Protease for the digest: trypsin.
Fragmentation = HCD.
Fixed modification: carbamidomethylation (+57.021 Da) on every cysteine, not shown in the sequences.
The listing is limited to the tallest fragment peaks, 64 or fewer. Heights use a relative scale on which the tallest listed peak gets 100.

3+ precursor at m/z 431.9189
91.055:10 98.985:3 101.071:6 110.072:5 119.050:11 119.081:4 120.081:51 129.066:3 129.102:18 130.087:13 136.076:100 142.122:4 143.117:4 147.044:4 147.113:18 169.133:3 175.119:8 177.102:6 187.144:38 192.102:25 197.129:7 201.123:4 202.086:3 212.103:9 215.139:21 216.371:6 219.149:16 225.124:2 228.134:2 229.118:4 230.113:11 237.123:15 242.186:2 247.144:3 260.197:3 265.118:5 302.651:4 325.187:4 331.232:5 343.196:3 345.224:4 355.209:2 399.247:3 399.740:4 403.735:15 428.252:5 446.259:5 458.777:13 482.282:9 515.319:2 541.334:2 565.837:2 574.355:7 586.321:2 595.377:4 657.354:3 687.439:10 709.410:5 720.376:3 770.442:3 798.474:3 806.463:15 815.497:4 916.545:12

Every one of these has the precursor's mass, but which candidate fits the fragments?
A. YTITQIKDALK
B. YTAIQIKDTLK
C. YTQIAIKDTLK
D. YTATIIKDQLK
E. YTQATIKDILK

Choice A, YTITQIKDALK.

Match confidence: 0.99
Peak labels: 147.113 -> y1, 260.197 -> y2, 331.232 -> y3, 446.259 -> y4, 574.355 -> y5, 687.439 -> y6, 815.497 -> y7, 916.545 -> y8, 458.777 -> y8(2+), 515.319 -> y9(2+), 565.837 -> y10(2+), 265.118 -> b2, 129.102 -> y1-H2O, 130.087 -> y1-NH3, 242.186 -> y2-H2O, 428.252 -> y4-H2O, 798.474 -> y7-NH3, 399.247 -> y7-H2O(2+), 399.740 -> y7-NH3(2+), 237.123 -> a2, 325.187 -> int. ITQ-H2O, 343.196 -> int. ITQ, 101.071 -> immonium Q, 136.076 -> immonium Y